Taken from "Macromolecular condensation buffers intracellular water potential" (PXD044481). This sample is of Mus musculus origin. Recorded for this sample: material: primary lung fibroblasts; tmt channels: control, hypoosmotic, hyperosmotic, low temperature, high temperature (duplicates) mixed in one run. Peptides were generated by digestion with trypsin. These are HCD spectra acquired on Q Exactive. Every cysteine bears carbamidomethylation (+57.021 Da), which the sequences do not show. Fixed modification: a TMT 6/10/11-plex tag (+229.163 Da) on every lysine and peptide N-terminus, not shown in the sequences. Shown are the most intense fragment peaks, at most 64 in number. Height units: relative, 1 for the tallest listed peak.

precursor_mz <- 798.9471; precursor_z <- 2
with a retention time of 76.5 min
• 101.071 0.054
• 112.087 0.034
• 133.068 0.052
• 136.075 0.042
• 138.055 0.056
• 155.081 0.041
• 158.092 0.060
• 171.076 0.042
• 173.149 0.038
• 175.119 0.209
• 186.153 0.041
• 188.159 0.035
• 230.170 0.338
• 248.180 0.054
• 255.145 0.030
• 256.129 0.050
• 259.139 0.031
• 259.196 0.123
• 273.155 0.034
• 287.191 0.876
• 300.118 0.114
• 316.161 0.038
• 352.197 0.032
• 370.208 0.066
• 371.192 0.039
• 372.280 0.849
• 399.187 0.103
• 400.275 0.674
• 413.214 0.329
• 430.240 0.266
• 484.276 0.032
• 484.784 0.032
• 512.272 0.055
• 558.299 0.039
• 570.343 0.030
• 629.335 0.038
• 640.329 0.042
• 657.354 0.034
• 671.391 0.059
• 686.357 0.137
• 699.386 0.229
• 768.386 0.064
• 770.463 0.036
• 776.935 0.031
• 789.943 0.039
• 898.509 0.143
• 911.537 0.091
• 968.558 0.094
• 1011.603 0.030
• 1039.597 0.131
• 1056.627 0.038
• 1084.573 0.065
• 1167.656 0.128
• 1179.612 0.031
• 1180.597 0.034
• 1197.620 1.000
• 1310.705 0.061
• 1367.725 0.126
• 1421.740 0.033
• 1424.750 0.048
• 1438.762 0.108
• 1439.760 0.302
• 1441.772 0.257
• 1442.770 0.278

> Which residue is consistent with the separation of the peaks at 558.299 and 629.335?
That is a gap of 71.036, so it matches alanine (A) (residue mass 71.037).

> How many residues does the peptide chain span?
14 residues in total.

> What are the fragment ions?
1197.62 [y12], 287.19 [b1], 372.28 [a2], 400.28 [b2], 230.17 [tag ion], 413.21 [y4-NH3], 430.24 [y4], 699.39 [b5], 175.12 [y1], 898.51 [y9], 686.36 [y7], 1039.60 [b9], 1167.66 [b10], 259.20 [a1], 300.12 [P(ox)GE internal], 399.19 [P(ox)GEV internal], 968.56 [b8], 911.54 [b7], 370.21 [LGAQ internal], 1084.57 [y11], 1310.71 [y13], 158.09 [y1-NH3], 671.39 [a5], 512.27 [P(ox)GEVL internal], 101.07 [Imm-Q], 256.13 [PGT internal], 171.08 [P(ox)G internal], 155.08 [PG internal], 789.94 [precursor-H2O²⁺], 558.30 [y5], 316.16 [y3-NH3], 629.34 [y6], 1180.60 [y12-NH3], 112.09 [Imm-R-NH3], 259.14 [y2-NH3], 1179.61 [y12-H2O], 570.34 [b4], 1011.60 [a9]

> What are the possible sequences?
GIP(ox)GEVLGAQPGTR
ID confidence: fairly high, 90%

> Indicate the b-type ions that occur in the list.
b1, b2, b4, b5, b7, b8, b9 and b10.

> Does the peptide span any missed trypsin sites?
Missed sites: 0.

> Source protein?
Collagen alpha-2(IV) chain (Col4a2, P08122), residues 766 to 779.